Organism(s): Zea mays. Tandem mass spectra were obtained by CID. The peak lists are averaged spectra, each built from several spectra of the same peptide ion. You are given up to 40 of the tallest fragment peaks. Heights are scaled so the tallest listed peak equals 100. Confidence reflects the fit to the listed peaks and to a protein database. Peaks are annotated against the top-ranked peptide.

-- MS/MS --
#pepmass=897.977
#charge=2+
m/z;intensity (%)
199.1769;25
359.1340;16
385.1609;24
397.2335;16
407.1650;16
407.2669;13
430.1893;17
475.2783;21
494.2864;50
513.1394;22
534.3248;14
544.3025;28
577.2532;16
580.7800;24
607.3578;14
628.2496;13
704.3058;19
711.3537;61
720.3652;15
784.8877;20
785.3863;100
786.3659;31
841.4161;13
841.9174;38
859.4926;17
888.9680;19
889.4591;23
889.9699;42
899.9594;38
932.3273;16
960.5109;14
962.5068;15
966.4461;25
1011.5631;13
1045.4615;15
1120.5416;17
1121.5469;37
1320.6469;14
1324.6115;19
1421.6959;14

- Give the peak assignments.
  199.1769 [a2], 407.2669 [y3], 475.2783 [b4], 494.2864 [y4], 544.3025 [b5-H2O], 607.3578 [y5], 711.3537 [y12++], 784.8877 [y13++], 841.4161 [y14++], 888.9680 [p-H2O++], 889.4591 [p-NH3++], 889.9699 [p-NH3++ isotope], 960.5109 [y8], 1120.5416 [y9], 1320.6469 [y11], 1421.6959 [y12]

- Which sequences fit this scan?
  {"LLFTSIC[+57.0215]HTDLSFLK": "very strong, 99%"}

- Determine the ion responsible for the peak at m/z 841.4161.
  m/z: 841.4161 | Ion: y14++ | Description: the last 14 residues (LFTSICHTDLSFLK), charge 2+